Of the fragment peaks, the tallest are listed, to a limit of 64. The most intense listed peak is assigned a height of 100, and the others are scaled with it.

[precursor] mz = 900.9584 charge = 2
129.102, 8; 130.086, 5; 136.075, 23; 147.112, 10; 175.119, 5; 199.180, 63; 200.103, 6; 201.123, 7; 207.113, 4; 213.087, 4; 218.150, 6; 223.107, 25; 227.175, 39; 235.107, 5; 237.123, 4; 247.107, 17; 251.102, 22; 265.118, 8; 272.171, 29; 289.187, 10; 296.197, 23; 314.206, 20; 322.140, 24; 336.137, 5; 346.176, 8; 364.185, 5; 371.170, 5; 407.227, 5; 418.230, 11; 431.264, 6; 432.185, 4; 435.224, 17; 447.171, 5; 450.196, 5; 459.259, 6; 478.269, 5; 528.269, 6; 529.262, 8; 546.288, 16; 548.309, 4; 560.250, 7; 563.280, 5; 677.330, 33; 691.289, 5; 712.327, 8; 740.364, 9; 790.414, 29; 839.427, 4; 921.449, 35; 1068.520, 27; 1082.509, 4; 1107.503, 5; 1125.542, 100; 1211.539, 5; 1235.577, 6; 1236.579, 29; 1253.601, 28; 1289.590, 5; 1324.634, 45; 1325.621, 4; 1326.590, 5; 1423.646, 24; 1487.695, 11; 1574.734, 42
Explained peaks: 147.112 y1+ +K, 218.150 y2+ +A, 289.187 y3+ +A, 418.230 y4+ +E, 546.288 y5+ +Q, 677.330 y6+ +M, 790.414 y7+ +L, 921.449 y8+ +M, 1068.520 y9+ +F, 1125.542 y10+ +G, 563.280 y10++, 1253.601 y11+ +Q, 1324.634 y12+ +A, 1487.695 y13+ +Y, 1574.734 y14+ +S, 227.175 b2+ +II, 314.206 b3+ +S, 548.309 b5+ +YA, 129.102 y1-H2O+, 130.086 y1-NH3+, 201.123 y2-NH3+, 528.269 y5-H2O+, 529.262 y5-NH3+, 1235.577 y11-H2O+, 1236.579 y11-NH3+, 296.197 b3-H2O+, 459.259 b4-H2O+, 199.180 a2+, 200.103 int(AQ), 207.113 int(YA-CO), 223.107 int(SY-CO), 235.107 int(YA), 251.102 int(SY), 322.140 int(SYA), 336.137 int(GFM), 346.176 int(ISY-H2O), 364.185 int(ISY), 435.224 int(ISYA), 450.196 int(SYAQ), 136.075 Imm-Y
Suggested sequence: IISYAQGFMLMQEAAK (confidence 99%)
Modifications: none
Precursor error: +4.0 ppm
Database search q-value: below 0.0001
Protein's organism: Sordaria macrospora

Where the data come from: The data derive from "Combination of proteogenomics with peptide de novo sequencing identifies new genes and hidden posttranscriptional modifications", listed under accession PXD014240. The analysed material came from Sordaria macrospora. Enzymatic digestion was performed using trypsin.